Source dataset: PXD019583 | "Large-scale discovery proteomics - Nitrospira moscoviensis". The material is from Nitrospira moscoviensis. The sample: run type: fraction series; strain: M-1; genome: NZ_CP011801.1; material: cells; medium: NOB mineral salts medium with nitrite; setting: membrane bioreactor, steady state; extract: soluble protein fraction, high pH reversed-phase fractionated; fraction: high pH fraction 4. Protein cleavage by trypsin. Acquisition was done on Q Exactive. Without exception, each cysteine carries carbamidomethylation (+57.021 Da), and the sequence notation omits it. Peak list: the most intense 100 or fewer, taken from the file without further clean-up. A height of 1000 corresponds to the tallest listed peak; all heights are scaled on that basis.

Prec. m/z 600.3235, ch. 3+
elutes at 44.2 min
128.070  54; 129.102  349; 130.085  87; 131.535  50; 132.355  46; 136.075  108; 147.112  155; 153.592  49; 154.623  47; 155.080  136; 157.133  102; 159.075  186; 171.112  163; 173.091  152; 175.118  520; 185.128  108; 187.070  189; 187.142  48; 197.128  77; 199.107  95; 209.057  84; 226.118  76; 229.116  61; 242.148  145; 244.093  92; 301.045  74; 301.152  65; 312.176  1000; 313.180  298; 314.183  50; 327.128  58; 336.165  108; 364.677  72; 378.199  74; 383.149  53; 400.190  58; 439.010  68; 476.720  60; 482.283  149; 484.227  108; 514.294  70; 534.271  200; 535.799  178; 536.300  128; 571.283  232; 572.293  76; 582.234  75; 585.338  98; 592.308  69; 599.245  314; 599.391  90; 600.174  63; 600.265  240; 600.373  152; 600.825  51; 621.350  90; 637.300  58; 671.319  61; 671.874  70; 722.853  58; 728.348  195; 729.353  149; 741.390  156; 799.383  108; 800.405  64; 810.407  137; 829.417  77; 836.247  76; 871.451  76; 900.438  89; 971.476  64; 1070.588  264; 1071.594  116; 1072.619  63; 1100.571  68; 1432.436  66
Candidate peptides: {"DAGTLTAVPQRPTLSGSK": "very likely, 90%"}
Mods: none
Elemental formula: C76H131N23O27
Monoisotopic mass: 1797.9585 Da
Matched intensity: 21%
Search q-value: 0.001
From protein: Oxygen sensor histidine kinase NreB (NITMOv2_2552, A0A0K2GDD9)
Position in protein: 507-524
Stretches of unproven order: D1-A2, T4-A7, P9-L14, S15-S17
Ions assigned: y(1)-H2O at 129.102, y(1)-NH3 at 130.085, y(1) at 147.112, a(2) at 159.075, b(2) at 187.070, b(3) at 244.093, b(4)-H2O at 327.128, y(4) at 378.199, y(10)^2 at 535.799, y(10)^2 iso1 at 536.300, y(11)^2 at 585.338, y(10) at 1070.588, y(10) iso1 at 1071.594
Another precursor seems to contribute: RLGEDLGSATAGHMIDR, 3+, precursor 600.30. Ions: y(1) at 175.118, y(4) at 534.271, b(5) at 571.283, y(6) at 728.348, b(7) at 741.390, y(7) at 799.383